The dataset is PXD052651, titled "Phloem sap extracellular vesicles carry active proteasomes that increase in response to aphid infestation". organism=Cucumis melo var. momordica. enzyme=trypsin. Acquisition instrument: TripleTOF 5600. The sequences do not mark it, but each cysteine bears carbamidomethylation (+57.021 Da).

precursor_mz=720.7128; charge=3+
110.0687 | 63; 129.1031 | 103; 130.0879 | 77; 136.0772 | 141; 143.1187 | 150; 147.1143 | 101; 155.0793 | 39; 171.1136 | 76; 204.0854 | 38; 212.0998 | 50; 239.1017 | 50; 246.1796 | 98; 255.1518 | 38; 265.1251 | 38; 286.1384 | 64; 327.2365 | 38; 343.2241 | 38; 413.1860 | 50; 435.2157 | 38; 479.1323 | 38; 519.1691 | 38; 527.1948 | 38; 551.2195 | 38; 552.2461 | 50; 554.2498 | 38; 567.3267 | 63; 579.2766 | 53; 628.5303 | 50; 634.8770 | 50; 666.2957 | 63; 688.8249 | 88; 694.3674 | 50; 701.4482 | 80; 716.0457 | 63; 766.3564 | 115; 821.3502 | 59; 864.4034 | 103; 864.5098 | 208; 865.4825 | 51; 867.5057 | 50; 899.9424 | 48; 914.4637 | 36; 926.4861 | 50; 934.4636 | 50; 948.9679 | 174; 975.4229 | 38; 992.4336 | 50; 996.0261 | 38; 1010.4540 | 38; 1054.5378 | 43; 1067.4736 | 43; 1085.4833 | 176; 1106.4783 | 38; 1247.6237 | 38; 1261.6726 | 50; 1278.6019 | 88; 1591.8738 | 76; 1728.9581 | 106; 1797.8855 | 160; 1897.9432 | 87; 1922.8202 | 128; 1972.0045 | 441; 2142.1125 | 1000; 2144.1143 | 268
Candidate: AVDEHNSKEGTKYTLAAVVK
Certainty: 99%
Elemental formula: C94H154N26O32; Calculated mass: 2159.1222 Da; Error: -2.6 ppm; Matched intensity: 47%; Bonds covered: 10 of 19; Organism: Cucumis melo; Observed mass: 2159.117 Da
What each peak is: 147.11 is y1 | 246.18 is y2 | 701.45 is y7 | 864.51 is y8 | 171.11 is b2 | 286.14 is b3 | 552.25 is b5 | 666.30 is b6 | 1010.45 is b9 | 1067.47 is b10 | 129.10 is y1-H2O | 130.09 is y1-NH3 | 327.24 is y3-H2O | 567.33 is y11-NH3++ | 1591.87 is y15-NH3 | 1728.96 is y16-NH3 | 1972.00 is y18-H2O | 992.43 is b9-H2O | 1278.60 is b12-H2O | 864.40 is b16-NH3++ | 1797.89 is b17-H2O | 899.94 is b17-NH3++ | 1897.94 is b18-NH3 | 948.97 is b18-H2O++ | 143.12 is a2 | 110.07 is immonium H | 136.08 is immonium Y